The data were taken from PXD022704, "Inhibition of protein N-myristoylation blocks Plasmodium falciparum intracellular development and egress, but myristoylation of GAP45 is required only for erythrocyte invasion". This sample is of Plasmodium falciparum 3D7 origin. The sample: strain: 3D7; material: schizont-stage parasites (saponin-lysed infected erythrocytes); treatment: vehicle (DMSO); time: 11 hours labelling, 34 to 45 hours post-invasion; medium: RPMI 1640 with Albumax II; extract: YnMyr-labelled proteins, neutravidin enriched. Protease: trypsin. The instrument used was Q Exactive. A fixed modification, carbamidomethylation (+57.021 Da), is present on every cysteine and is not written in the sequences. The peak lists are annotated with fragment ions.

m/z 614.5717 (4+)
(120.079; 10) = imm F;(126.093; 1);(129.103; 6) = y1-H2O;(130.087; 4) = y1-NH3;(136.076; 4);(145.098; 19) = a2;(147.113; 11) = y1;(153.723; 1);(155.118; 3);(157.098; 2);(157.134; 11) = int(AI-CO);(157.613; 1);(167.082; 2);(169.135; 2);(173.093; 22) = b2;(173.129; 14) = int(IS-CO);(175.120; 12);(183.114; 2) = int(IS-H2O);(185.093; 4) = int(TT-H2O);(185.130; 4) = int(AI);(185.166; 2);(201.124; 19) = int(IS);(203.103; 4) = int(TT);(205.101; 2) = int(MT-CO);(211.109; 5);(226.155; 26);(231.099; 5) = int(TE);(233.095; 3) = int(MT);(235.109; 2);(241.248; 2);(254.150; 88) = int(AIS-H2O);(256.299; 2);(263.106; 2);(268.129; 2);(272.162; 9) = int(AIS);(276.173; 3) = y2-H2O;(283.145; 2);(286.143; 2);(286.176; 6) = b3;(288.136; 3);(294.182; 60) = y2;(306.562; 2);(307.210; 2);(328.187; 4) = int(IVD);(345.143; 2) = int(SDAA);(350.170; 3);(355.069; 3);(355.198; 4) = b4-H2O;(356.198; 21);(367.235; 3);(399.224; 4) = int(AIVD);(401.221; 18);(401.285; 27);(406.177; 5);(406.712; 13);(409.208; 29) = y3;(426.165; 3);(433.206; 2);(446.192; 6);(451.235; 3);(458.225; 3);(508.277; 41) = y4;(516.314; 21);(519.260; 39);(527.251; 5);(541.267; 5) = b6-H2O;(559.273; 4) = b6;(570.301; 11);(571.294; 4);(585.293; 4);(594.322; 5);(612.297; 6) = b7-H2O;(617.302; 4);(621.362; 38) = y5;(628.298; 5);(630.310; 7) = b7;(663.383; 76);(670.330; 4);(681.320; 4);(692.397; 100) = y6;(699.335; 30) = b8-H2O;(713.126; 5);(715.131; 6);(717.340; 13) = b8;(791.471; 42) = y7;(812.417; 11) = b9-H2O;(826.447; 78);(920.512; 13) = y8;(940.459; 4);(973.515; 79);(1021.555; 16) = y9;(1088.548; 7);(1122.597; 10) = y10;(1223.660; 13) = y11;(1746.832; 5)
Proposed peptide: TAISDAASIASLMTTTEVAIVDFK
P(correct): 99%
Modified residues: none
Molecular formula: C107H179N25O38S
Theoretical neutral mass: 2454.2564 Da
Explained intensity: 56%
Cleavages seen: 16 of 23
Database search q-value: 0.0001
Protein match: Heat shock protein 60 (PF3D7_1015600, Q8IJN9)
Protein positions: 533-556
Neutral mass: 2454.258 Da
Residues whose order the peaks leave open: T1-A2, S4-A6, I9-M13